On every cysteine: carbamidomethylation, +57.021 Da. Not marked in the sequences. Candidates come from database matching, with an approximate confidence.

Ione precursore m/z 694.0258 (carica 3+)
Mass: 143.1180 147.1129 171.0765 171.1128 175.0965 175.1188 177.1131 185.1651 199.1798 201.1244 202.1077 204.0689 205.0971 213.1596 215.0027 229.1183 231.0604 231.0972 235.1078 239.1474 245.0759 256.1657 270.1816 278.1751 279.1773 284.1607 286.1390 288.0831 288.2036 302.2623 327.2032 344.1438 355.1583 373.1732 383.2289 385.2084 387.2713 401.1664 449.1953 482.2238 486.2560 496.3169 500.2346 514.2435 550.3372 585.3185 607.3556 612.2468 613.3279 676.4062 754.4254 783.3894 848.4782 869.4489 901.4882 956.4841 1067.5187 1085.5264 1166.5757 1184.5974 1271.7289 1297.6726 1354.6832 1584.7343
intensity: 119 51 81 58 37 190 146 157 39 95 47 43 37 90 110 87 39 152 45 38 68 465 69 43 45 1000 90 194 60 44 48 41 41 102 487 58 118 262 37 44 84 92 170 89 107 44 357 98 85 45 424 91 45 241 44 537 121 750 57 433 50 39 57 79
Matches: {"[Acetyl]-AGLVIDDGLVESDFGYVLR": "99%"}
Modifications: acetylation on the N-terminus
Formula: C94H146N22O31
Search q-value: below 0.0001
Protein match: H(+)-transporting two-sector ATPase (Esi_0165_0035, D8LGA9)
Protein's organism: Ectocarpus siliculosus
Observed mass: 2079.056 Da
Residues whose order the peaks leave open: A1-G2, D6-G8
Fragment annotation:
| m/z | ion |
|---|---|
| 175.12 | y1+ |
| 288.20 | y2+ |
| 387.27 | y3+ |
| 550.34 | y4+ |
| 607.36 | y5+ |
| 754.43 | y6+ |
| 869.45 | y7+ |
| 956.48 | y8+ |
| 1085.53 | y9+ |
| 1184.60 | y10+ |
| 1297.67 | y11+ |
| 171.08 | b2+ |
| 284.16 | b3+ |
| 383.23 | b4+ |
| 496.32 | b5+ |
| 783.39 | b8+ |
| 1067.52 | y9-H2O+ |
| 1166.58 | y10-H2O+ |
| 256.17 | a3+ |
| 143.12 | internal-GL-CO |
| 171.11 | internal-GL |
| 185.17 | internal-LV-CO |
| 201.12 | internal-ID-CO |
| 205.10 | internal-FG |
| 213.16 | internal-LV |
| 229.12 | internal-ID |
| 231.06 | internal-DD |
| 270.18 | internal-GLV |
| 286.14 | internal-DGL |
| 288.08 | internal-DDG |
| 344.14 | internal-IDD |
| 385.21 | internal-DGLV |
| 401.17 | internal-IDDG |

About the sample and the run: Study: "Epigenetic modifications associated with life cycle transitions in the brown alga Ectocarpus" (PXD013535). The sample comes from Ectocarpus siliculosus. Recorded for this sample: strain: Ec32; material: histones from isolated nuclei; extract: acid-extracted histones, SDS-PAGE gel band, protease digest. The protease here was trypsin. Fragmentation: HCD; instrument: Q Exactive HF-X.